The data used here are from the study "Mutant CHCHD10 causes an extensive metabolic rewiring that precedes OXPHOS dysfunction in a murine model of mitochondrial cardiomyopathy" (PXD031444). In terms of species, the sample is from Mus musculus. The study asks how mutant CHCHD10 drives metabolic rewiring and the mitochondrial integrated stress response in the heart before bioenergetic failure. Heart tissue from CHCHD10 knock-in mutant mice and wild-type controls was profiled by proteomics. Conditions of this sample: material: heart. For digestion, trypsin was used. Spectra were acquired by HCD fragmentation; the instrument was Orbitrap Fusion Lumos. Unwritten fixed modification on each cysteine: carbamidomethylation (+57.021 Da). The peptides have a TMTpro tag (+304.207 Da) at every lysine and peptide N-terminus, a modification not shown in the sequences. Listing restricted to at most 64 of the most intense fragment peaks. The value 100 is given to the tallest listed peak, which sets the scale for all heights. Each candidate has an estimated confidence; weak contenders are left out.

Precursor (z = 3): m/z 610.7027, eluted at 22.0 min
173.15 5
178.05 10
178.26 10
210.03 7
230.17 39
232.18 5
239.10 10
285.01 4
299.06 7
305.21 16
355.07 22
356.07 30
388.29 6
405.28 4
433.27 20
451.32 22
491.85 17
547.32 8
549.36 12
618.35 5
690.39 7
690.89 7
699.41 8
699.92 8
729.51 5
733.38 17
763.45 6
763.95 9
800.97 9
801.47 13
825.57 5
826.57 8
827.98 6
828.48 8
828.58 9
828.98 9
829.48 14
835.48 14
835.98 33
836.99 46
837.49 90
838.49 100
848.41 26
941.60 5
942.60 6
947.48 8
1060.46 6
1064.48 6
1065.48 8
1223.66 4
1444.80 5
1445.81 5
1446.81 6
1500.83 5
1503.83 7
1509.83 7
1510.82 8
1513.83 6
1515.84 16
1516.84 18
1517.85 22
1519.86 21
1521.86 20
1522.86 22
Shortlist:
  QNADDVKK	99%
PTMs: only the fixed ones; Chemical formula: C61[13C]21H139N15[15N]6O24; Calculated mass: 1829.0828 Da; Precursor mass error: +1.9 ppm; Cleavages seen: 7 of 7; Protein's organism: Mus musculus; Measured neutral mass: 1829.086 Da; Order not shown by the fragments: none
Annotated peaks: 451.32 = y1, 491.85 = y3^2, 549.36 = y4^2, 699.41 = y7^2, 433.27 = b1, 547.32 = b2, 618.35 = b3, 733.38 = b4, 848.41 = b5, 947.48 = b6, 690.39 = b7^2, 405.28 = a1, 305.21 = whole tag, 690.89 = b7^2 isotope, 699.92 = y7^2 isotope